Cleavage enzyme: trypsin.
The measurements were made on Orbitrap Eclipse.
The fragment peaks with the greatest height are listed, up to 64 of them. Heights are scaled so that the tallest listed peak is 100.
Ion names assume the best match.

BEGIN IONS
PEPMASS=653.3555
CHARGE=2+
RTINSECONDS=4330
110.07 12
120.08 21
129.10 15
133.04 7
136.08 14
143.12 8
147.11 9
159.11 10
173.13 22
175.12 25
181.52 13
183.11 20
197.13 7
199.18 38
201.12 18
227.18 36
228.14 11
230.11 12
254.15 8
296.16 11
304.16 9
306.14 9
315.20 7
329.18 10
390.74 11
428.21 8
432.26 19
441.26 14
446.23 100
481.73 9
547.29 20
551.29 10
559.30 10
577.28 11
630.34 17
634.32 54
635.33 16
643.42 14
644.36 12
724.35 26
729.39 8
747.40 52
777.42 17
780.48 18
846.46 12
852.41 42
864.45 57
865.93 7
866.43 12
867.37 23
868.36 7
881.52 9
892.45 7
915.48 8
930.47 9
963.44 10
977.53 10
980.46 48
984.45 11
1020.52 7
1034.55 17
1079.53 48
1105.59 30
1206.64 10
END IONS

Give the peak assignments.
mz,ion
120.08,immonium F
133.04,immonium C(cam)
175.12,y1+
199.18,a2+
227.18,b2+
304.16,y2+
481.73,y7-H2O++
577.28,y4+
644.36,precursor-H2O++
724.35,y5+
852.41,y6+
963.44,y7-NH3+
980.46,y7+
1079.53,y8+

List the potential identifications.
1. LLVQQFC[Carbamidomethyl]IER [99%]
Probably mixed in: LLPPTPSAC[Carbamidomethyl]SSVISDSVAR/3 at m/z 653.00, with y4+ 432.26, y5+ 547.29, y6+ 634.32, y7+ 747.40